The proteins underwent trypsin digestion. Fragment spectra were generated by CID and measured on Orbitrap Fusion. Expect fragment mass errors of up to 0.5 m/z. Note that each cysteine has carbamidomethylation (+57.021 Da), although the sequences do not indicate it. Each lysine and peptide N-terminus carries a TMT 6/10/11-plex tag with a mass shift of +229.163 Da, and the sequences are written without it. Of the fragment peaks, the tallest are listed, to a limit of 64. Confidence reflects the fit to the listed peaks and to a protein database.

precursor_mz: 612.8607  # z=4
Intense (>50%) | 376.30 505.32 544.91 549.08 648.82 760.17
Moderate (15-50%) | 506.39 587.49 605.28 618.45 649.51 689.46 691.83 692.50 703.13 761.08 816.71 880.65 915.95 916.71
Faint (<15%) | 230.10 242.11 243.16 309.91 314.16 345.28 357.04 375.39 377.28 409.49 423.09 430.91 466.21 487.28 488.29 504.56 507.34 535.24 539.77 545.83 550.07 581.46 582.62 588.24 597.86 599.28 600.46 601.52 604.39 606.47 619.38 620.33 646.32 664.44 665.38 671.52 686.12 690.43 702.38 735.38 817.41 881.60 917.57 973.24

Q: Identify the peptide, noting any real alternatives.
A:
1. VEGRPGASLPPLDLQALEK - near certain, 99%

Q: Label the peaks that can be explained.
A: y1 = 376.30, y2 = 505.32, y3 = 618.45, y4 = 689.46, y4 2+ = 345.28, y5 = 817.41, y17 3+ = 664.44, b9 2+ = 549.08, b12 2+ = 702.38, b13 2+ = 760.17, b14 2+ = 816.71, b16 2+ = 915.95, y3-H2O = 600.46, b15 2+ or y15-H2O 2+ = 880.65, y1 M+1 = 377.28, y2 M+1 = 506.39, y4 M+1 = 690.43